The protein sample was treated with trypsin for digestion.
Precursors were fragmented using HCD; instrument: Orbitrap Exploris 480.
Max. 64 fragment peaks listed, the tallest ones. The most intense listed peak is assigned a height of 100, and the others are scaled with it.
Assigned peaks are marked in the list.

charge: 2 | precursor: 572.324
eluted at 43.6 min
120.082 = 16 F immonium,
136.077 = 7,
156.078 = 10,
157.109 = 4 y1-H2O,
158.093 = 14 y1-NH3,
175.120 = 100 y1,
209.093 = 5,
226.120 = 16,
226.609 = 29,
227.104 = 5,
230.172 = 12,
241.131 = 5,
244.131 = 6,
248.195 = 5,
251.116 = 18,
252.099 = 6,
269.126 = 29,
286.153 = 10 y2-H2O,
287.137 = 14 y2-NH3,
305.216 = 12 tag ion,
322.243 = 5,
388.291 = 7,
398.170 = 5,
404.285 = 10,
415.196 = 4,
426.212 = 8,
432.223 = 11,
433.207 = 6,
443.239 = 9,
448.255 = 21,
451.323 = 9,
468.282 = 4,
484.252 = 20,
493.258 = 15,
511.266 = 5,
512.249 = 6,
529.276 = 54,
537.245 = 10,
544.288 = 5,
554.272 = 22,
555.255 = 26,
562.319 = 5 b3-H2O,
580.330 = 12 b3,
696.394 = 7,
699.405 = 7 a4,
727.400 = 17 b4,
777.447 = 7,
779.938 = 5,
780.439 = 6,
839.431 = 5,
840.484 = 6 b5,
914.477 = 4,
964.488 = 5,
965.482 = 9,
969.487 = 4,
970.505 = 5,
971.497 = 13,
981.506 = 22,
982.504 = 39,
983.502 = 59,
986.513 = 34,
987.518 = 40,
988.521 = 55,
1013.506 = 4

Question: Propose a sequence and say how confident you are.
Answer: [TMTpro]-SSTFLER
Probability: 95%

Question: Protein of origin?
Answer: Electrogenic sodium bicarbonate cotransporter 1 (Slc4a4, O88343), residues 1069 to 1075.